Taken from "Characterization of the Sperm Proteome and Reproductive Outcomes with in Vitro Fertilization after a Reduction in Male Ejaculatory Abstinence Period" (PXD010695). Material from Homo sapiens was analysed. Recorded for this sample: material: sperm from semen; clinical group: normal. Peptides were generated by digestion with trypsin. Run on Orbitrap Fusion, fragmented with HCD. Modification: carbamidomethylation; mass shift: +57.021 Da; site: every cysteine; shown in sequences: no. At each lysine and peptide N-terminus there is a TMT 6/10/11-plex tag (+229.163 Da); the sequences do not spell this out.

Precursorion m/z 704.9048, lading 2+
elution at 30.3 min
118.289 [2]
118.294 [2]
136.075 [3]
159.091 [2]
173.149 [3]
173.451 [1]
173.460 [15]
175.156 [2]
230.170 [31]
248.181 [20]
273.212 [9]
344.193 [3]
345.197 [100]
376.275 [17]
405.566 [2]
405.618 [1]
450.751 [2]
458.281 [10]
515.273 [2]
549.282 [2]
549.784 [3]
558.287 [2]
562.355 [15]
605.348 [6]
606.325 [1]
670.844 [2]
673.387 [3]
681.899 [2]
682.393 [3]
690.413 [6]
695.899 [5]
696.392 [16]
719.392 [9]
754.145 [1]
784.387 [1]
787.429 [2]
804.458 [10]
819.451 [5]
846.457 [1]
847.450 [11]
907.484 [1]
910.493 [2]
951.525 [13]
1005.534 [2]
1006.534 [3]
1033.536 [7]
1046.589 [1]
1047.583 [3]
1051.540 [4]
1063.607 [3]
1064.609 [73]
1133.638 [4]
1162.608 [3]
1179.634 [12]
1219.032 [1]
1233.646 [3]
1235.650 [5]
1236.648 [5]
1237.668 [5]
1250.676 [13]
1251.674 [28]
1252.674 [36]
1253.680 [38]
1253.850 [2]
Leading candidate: N[Deamidated]LFNQWK
ID confidence: very high
Modifications: deamidation on N1 | Elemental formula: C61[13C]8H103N13[15N]2O16 | Precursor mass error: +2.4 ppm | Protein: A-kinase anchor protein 4 (AKAP4, Q5JQC9) | Protein's organism: Homo sapiens | Measured neutral mass: 1407.795 Da
Fragment annotation: 376.275 y1, 562.355 y2, 690.413 y3, 804.458 y4, 951.525 y5, 1064.609 y6, 345.197 b1, 458.281 b2, 605.348 b3, 719.392 b4, 847.450 b5, 1033.536 b6, 673.387 y3-NH3, 787.429 y4-NH3, 1047.583 y6-NH3, 819.451 a5, 1005.534 a6, 695.899 p-H2O++, 696.392 p-NH3++, 159.091 W immonium, 230.170 cleaved tag